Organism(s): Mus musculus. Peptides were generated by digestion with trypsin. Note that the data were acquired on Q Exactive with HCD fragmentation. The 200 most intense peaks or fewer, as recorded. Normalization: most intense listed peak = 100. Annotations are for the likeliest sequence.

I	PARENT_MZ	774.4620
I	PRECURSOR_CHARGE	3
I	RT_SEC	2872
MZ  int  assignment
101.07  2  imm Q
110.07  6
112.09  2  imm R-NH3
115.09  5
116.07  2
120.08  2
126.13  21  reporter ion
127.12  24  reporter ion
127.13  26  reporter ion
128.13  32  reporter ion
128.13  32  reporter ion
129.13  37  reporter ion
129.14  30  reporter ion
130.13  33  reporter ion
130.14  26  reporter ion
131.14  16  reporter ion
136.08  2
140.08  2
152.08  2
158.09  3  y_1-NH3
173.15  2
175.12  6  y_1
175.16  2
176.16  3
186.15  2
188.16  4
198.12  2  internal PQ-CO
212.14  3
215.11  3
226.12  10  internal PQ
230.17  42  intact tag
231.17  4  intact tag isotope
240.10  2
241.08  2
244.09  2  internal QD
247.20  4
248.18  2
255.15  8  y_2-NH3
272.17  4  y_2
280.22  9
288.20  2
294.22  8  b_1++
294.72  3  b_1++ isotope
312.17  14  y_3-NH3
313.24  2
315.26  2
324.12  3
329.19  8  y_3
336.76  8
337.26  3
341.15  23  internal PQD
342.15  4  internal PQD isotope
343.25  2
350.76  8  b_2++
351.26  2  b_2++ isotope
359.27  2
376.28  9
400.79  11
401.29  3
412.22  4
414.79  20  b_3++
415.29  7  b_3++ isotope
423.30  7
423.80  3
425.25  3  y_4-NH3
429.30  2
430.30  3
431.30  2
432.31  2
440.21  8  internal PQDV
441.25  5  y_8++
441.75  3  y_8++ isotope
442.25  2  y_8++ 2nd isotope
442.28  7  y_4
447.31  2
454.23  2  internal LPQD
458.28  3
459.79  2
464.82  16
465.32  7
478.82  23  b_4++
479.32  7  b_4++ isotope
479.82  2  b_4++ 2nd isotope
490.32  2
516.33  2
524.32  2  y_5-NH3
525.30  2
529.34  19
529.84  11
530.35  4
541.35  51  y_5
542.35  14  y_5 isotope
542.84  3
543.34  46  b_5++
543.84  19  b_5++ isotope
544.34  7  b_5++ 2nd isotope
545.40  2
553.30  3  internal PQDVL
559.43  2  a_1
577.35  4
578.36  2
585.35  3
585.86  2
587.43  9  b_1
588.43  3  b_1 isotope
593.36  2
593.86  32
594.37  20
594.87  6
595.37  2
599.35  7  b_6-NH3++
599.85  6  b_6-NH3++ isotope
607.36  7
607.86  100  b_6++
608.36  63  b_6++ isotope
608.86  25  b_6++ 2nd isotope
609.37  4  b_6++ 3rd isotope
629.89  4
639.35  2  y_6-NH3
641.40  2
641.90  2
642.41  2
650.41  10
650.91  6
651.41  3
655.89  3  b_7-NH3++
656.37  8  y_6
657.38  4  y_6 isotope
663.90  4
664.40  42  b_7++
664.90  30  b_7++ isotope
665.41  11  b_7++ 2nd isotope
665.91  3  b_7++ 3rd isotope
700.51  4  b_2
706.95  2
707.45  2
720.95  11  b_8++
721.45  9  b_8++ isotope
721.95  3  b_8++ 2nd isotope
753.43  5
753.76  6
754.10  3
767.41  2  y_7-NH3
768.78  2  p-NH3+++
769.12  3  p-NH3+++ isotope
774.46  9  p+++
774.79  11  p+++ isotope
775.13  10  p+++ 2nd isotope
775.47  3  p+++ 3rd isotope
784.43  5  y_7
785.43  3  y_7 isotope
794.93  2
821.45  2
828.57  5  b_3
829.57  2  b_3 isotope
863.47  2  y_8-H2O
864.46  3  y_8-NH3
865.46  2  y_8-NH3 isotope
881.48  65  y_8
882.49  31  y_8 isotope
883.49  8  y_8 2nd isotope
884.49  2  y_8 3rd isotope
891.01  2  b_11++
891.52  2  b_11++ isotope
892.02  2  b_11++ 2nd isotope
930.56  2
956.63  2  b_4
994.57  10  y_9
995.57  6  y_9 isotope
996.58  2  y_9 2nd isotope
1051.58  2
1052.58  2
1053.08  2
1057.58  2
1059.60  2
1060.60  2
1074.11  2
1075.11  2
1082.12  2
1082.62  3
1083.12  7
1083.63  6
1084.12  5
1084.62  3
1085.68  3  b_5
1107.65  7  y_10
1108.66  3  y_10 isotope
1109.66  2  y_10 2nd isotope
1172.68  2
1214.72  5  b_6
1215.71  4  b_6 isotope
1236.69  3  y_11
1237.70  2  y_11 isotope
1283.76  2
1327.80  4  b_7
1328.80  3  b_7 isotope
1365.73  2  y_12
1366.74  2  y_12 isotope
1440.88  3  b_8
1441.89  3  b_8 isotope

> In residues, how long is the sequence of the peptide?
Its length is 16 residues.

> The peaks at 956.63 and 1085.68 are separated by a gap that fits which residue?
The gap equals 129.05 and corresponds to glutamate (E), which has a residue mass of 129.04.

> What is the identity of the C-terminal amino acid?
R, that is, arginine.

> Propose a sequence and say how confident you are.
[TMT6plex]-K[TMT6plex]LQQEELLPQDVLGPR, 99%

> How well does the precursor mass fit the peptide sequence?
With a calculated m/z of 774.4580, the error comes to +5.2 ppm.

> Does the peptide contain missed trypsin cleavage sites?
Missed cleavages: 1; C-terminal to K1.